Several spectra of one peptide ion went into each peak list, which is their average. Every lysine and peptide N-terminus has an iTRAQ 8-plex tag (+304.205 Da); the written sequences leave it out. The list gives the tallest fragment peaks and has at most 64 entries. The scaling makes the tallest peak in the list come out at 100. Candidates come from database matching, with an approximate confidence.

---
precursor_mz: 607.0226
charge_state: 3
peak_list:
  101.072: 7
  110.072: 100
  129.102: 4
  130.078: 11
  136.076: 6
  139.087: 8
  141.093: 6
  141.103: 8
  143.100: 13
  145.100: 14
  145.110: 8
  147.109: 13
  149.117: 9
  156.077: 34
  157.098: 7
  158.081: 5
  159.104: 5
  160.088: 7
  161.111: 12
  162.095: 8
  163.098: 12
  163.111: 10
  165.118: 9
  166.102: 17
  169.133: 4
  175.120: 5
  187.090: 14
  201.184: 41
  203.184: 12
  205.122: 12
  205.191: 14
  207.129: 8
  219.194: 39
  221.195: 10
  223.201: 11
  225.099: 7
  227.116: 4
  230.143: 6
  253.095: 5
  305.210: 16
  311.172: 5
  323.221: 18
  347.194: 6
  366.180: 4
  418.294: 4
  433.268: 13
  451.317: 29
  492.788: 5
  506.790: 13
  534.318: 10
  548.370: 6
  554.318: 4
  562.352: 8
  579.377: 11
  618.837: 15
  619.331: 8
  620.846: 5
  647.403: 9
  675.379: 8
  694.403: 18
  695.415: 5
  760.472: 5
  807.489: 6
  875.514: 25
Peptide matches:
1. QTLIDHLN[+0.9840]QK	very high, 99%
Calculated monoisotopic mass: 1818.0461 Da; Intensity explained: 36%; Protein match: Translation initiation factor IF-2 (infB, P0A705); Position in protein: 43-52; Order not fixed by the main ion series: I4-D5
Marked peaks: Q immonium (101.072), H immonium (110.072), cleaved tag (305.210), internal IDH (366.180), b(1) (433.268), y(1) (451.317), b(6)^2+ (506.790), b(2) (534.318), y(2)-NH3 (562.352), y(2) (579.377), b(8)^2+ (620.846), b(3) (647.403), y(3) (694.403), y(3) 13C (695.415), y(4) (807.489), b(5) (875.514)

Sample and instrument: The sample analysed here came from Escherichia coli. Fragmentation = HCD.